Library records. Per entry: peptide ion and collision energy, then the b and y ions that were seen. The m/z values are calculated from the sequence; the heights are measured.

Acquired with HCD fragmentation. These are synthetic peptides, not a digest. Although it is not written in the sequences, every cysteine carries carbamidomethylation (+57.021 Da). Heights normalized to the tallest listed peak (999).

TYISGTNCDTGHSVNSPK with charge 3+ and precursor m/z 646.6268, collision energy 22
244.17 3 y2
265.12 355 b2
378.20 82 b3
463.74 13 y9++
465.23 25 b4
601.27 9 y11++
631.34 4 y6
658.29 34 y12++
708.81 45 y13++
737.32 258 y14++
780.84 868 y15++
837.38 999 y16++
918.91 18 y17++
926.47 8 y9
1041.50 3 y10

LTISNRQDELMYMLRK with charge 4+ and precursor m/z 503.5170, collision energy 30
147.11 89 y1
215.14 358 b2
274.17 27 y4++
303.21 27 y2
355.70 192 y5++
416.30 190 y3
421.22 160 y6++
464.75 89 b8++
477.77 73 y7++
529.27 76 b9++
547.34 421 y4
561.95 271 y13+++
599.64 424 y14+++
633.33 361 y15+++
710.40 877 y5
798.90 108 y12++
841.44 433 y6
842.42 999 y13++
898.96 20 y14++
1057.53 104 b9
1083.57 19 y8

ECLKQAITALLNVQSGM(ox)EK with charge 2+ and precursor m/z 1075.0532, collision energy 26
290.08 234 b2
403.16 524 b3
531.26 197 b4
567.24 698 y5
659.32 545 b5
695.30 723 y6
730.36 794 b6
794.37 267 y7
843.44 999 b7
873.97 214 y16++
908.41 761 y8
1015.52 559 b9
1021.50 719 y9
1128.61 243 b10
1134.58 697 y10
1205.62 291 y11
1306.67 734 y12

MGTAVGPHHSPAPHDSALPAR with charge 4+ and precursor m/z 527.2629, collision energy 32
175.12 95 y1
189.07 203 b2
290.12 99 b3
343.21 172 y3
361.15 26 b4
433.73 130 y8++
452.57 57 y13+++
456.29 90 y4
460.22 25 b5
482.25 565 y9++
488.23 262 b10++
498.25 85 y14+++
517.77 32 y10++
527.33 77 y5
530.60 103 y15+++
549.61 413 y16+++
566.30 162 y11++
572.27 19 b12++
582.63 440 y17+++
606.31 406 y18+++
609.81 257 y12++
614.36 432 y6
639.99 308 y19+++
644.64 14 b20+++
659.00 999 y20+++
678.34 182 y13++
729.39 556 y7
746.87 79 y14++
751.36 33 b8
823.91 196 y16++
866.45 155 y8
873.45 70 y17++
908.96 29 y18++
963.50 90 y9
1034.54 16 y10
1131.59 83 y11
1218.62 38 y12
1355.68 14 y13

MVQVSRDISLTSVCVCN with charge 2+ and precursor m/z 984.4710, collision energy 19
293.09 717 y2
392.16 190 y3
552.19 992 y4
738.29 267 y6
816.40 160 b7
839.34 388 y7
918.44 182 b16++
918.95 189 y16++
929.49 412 b8
952.42 371 y8
1016.52 260 b9
1039.45 218 y9
1129.60 431 b10
1230.65 403 b11
1317.68 178 b12
1416.75 999 b13
1576.78 171 b14
1675.85 369 b15

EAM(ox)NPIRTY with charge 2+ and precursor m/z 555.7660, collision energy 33
182.08 76 y1
201.09 37 b2
283.13 74 y2
325.19 79 y5++
348.12 62 b3
439.23 210 y3
455.73 13 y7++
462.17 9 b4
552.31 102 y4
649.37 999 y5
763.41 455 y6
828.40 25 b7
910.45 81 y7
929.45 13 b8

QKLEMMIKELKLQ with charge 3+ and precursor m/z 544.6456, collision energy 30
147.08 804 y1
257.16 20 b2
260.16 359 y2
370.24 64 b3
379.74 529 y6++
381.19 11 b6++
388.26 242 y3
436.28 156 y7++
501.34 336 y4
501.80 163 y8++
566.30 15 b9++
567.32 500 y9++
622.84 161 b10++
630.38 628 y5
631.85 518 y10++
686.89 31 b11++
688.39 999 y11++
752.44 102 y12++
758.48 619 y6
761.37 53 b6
871.56 138 y7
874.45 45 b7
1002.60 47 y8
1133.64 25 y9

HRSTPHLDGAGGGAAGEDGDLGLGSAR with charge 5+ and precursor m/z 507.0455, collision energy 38
167.10 10 y3++
175.12 159 y1
246.16 50 y2
252.15 30 y5++
290.15 8 b5++
294.17 31 b2
333.19 103 y3
334.50 6 b9+++
358.18 7 b10+++
358.68 203 b6++
377.19 30 b11+++
381.20 15 b3
390.21 999 y4
396.20 13 b12+++
415.23 67 b7++
462.56 6 b15+++
472.74 153 b8++
482.25 82 b4
501.25 208 b9++
503.29 183 y5
536.77 128 b10++
560.32 478 y6
565.28 140 b11++
579.30 10 b5
593.79 165 b12++
622.30 572 b13++
644.81 35 y14++
657.82 350 b14++
673.40 90 y7
693.34 94 b15++
716.36 92 b6
721.85 69 b16++
786.37 21 b26+++
786.37 21 b17++
788.43 26 y8
829.44 45 b7
843.88 13 b18++
845.45 38 y9
929.91 33 b20++
944.47 43 b8
960.47 43 y10
1001.49 7 b9
1072.53 9 b10

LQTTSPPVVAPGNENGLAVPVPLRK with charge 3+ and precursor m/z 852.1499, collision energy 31
147.11 56 y1
242.15 999 b2
343.20 242 b3
355.24 57 y6++
513.35 272 y4
531.28 46 b5
709.47 888 y6
780.95 294 y15++
808.54 140 y7
816.47 125 y16++
866.00 53 y17++
879.58 202 y8
964.06 111 y19++
1012.59 963 y20++
1056.10 81 y21++
1157.15 75 y23++
1560.89 409 y15
1631.92 134 y16

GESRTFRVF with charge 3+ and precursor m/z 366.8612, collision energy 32
166.09 221 y1
187.07 85 b2
265.15 40 y2
413.24 43 y6++
421.26 138 y3
456.76 999 y7++
521.28 133 y8++
568.32 171 y4
669.37 232 y5

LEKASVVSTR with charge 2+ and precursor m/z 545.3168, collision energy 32
175.12 250 y1
243.13 115 b2
276.17 30 y2
360.21 42 y7++
363.20 68 y3
424.25 647 y8++
442.27 159 b4
462.27 177 y4
488.77 156 y9++
561.34 129 y5
648.37 654 y6
719.40 999 y7
847.50 464 y8
976.54 75 y9